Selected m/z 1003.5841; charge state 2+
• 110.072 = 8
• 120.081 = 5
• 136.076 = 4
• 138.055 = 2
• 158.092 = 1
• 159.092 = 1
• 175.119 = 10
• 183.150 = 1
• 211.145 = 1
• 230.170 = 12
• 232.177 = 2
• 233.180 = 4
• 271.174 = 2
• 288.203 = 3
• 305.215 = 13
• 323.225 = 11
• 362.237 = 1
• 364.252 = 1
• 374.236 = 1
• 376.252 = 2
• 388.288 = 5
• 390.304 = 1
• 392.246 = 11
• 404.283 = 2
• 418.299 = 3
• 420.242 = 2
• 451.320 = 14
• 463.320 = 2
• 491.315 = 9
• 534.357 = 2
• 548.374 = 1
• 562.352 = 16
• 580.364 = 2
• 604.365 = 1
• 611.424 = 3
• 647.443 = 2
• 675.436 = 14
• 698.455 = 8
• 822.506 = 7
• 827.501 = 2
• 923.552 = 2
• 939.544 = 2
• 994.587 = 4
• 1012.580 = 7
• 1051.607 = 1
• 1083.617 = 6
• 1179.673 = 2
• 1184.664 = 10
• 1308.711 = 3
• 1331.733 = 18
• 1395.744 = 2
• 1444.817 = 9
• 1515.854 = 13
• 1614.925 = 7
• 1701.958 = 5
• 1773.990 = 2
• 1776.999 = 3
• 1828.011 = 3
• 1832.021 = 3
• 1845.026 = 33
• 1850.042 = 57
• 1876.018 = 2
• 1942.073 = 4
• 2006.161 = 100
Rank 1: (tmtpro)-SVAIFTAGQESPIILR - 99%
Calculated mass: 2005.1533 Da
Precursor mass error: +0.2 ppm
Explained intensity: 60%
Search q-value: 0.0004
Peak identities:
• 110.072 = 8 "unknown"
• 120.081 = 5 "immonium F"
• 136.076 = 4 "unknown"
• 138.055 = 2 "unknown"
• 158.092 = 1 "y1-NH3"
• 159.092 = 1 "unknown"
• 175.119 = 10 "y1"
• 183.150 = 1 "unknown"
• 211.145 = 1 "unknown"
• 230.170 = 12 "unknown"
• 232.177 = 2 "unknown"
• 233.180 = 4 "unknown"
• 271.174 = 2 "y2-NH3"
• 288.203 = 3 "y2"
• 305.215 = 13 "cleaved tag"
• 323.225 = 11 "unknown"
• 362.237 = 1 "unknown"
• 364.252 = 1 "a1"
• 374.236 = 1 "unknown"
• 376.252 = 2 "unknown"
• 388.288 = 5 "unknown"
• 390.304 = 1 "unknown"
• 392.246 = 11 "b1"
• 404.283 = 2 "unknown"
• 418.299 = 3 "unknown"
• 420.242 = 2 "unknown"
• 451.320 = 14 "unknown"
• 463.320 = 2 "a2"
• 491.315 = 9 "b2"
• 534.357 = 2 "a3"
• 548.374 = 1 "unknown"
• 562.352 = 16 "b3"
• 580.364 = 2 "unknown"
• 604.365 = 1 "unknown"
• 611.424 = 3 "y5"
• 647.443 = 2 "a4"
• 675.436 = 14 "b4"
• 698.455 = 8 "y6"
• 822.506 = 7 "b5"
• 827.501 = 2 "y7"
• 923.552 = 2 "b6"
• 939.544 = 2 "unknown"
• 994.587 = 4 "b7"
• 1012.580 = 7 "y9"
• 1051.607 = 1 "b8"
• 1083.617 = 6 "y10"
• 1179.673 = 2 "b9"
• 1184.664 = 10 "y11"
• 1308.711 = 3 "b10"
• 1331.733 = 18 "y12"
• 1395.744 = 2 "b11"
• 1444.817 = 9 "y13"
• 1515.854 = 13 "y14"
• 1614.925 = 7 "y15"
• 1701.958 = 5 "unknown"
• 1773.990 = 2 "unknown"
• 1776.999 = 3 "unknown"
• 1828.011 = 3 "unknown"
• 1832.021 = 3 "unknown"
• 1845.026 = 33 "unknown"
• 1850.042 = 57 "unknown"
• 1876.018 = 2 "unknown"
• 1942.073 = 4 "unknown"
• 2006.161 = 100 "parent"

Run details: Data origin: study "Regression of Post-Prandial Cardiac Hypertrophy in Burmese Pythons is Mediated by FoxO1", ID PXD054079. The sample under study is from Python bivittatus. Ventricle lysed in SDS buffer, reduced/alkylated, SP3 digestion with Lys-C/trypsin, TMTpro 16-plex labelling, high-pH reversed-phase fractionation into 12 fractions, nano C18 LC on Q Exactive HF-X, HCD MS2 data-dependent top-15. Sample conditions: material: heart ventricle tissue; mixed: pooled feeding timepoints (TMT multiplex). Proteins were proteolysed with trypsin. The instrument was Q Exactive HF-X. The peak lists were processed by MaxQuant, which moves fragments of known charge to their 1+ m/z.